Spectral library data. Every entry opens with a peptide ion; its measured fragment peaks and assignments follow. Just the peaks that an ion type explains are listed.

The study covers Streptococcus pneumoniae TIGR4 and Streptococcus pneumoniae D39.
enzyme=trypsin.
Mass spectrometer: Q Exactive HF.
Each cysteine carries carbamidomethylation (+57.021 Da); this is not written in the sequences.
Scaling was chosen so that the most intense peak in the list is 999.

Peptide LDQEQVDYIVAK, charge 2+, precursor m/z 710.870
101.071	655	Imm-Q
130.086	502	y1-NH3
136.076	339	Imm-Y
147.113	999	y1
201.124	539	a2
218.150	905	y2
229.117	445	b2
317.219	746	y3
343.160	147	int QVD
357.178	383	b3
378.163	358	int VDY
392.182	516	int DYI
430.302	374	y4
468.211	290	b4-H2O
486.216	230	b4
491.247	419	int VDYI
587.813	162	y10-H2O++
593.367	325	y5
708.397	595	y6
807.464	583	y7
935.509	319	y8
1064.547	303	y9
P(correct): 99%

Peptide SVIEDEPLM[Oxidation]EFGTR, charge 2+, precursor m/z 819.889
159.111	839	a2
175.118	90	y1
187.107	614	b2
215.139	161	int IE-CO
243.134	214	int IE
245.076	133	int ED
333.183	128	y3
358.160	298	int IED
374.116	83	int EDE
480.254	204	y4
483.743	147	y8++
609.297	185	y5
692.328	149	y6-CH4SO
756.332	112	y6
902.474	999	y8-CH4SO
966.472	509	y8
1031.514	307	y9-CH4SO
1095.507	155	y9
1146.539	337	y10-CH4SO
1210.549	154	y10
1275.585	288	y11-CH4SO
1339.569	121	y11
P(correct): 99%

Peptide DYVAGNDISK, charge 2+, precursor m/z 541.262
86.096	91	Imm-L/I
129.102	73	y1-H2O
136.075	156	Imm-Y
147.111	76	y1
171.111	69	int VA
234.145	122	y2
251.103	999	a2
279.097	370	b2
287.099	105	int GND
347.231	119	y3
633.314	173	y6
704.351	193	y7
P(correct): 99%